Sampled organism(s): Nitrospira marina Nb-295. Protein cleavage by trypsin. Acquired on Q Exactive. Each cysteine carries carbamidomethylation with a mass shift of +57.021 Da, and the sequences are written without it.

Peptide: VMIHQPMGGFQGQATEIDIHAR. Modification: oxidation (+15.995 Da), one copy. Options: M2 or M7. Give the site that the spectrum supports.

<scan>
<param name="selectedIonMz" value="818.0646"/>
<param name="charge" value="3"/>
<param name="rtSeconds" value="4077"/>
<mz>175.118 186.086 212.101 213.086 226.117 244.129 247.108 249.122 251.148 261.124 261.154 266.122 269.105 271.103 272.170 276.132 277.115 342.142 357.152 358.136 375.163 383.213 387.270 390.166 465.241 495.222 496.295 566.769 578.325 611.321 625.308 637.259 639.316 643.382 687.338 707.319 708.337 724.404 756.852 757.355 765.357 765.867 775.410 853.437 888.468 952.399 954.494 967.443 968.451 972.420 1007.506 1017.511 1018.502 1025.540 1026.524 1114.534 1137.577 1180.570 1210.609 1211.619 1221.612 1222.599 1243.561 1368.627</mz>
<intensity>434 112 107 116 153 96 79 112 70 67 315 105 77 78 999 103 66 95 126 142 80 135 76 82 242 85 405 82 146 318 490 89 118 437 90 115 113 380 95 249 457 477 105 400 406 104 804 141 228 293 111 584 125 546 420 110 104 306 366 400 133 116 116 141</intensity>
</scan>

M2 is the site: VM[Oxidation]IHQPMGGFQGQATEIDIHAR. The fragment evidence, b2 at 247.108 and b5 at 625.308, agrees with M2 but not with M7.

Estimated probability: 98%
Fragment annotation: 175.118 [y1], 247.108 [b2], 383.213 [y3], 496.295 [y4], 611.321 [y5], 625.308 [b5], 724.404 [y6], 954.494 [y8], 967.443 [b9], 1025.540 [y9], 1210.609 [y11], 1211.619 [y11 13C]